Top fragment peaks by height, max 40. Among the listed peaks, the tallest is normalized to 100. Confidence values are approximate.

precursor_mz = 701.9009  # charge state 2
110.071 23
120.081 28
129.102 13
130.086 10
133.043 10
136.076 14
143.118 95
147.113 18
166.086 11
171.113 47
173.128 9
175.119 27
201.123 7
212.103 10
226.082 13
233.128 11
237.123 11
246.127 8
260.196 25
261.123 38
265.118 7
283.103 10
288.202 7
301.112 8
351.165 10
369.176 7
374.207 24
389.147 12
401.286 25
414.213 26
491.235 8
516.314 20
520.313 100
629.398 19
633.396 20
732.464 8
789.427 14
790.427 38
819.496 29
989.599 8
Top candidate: AVENGLSVLPYIK [99%]
Calculated monoisotopic mass: 1401.7868 Da
Intensity explained: 60%
Backbone bonds with an ion: 8 of 12
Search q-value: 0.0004
Order not shown by the fragments: A1-V2, E3-N4, G5-L6, P10-Y11
Ions assigned:
m/z 129.102: y1-H2O
m/z 130.086: y1-NH3
m/z 136.076: imm(Y)
m/z 143.118: a2
m/z 147.113: y1
m/z 171.113: b2
m/z 173.128: int(LS-CO)
m/z 201.123: int(LS)
m/z 233.128: int(PY-CO)
m/z 260.196: y2
m/z 261.123: int(PY)
m/z 283.103: int(ENG-H2O)
m/z 301.112: int(ENG)
m/z 374.207: int(LPY)
m/z 520.313: y4
m/z 633.396: y5
m/z 732.464: y6
m/z 819.496: y7
m/z 989.599: y9

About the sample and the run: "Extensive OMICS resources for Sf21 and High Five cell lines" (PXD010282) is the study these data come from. The study covers Spodoptera frugiperda and Trichoplusia ni. Conditions of this sample: strain: Sf21; material: cells; extract: tryptic peptides, high pH reversed-phase prefractionated; method: MaxQuant Andromeda peak list, HCD FTMS. The digesting enzyme was trypsin. The peak lists were processed by MaxQuant, which moves fragments of known charge to their 1+ m/z.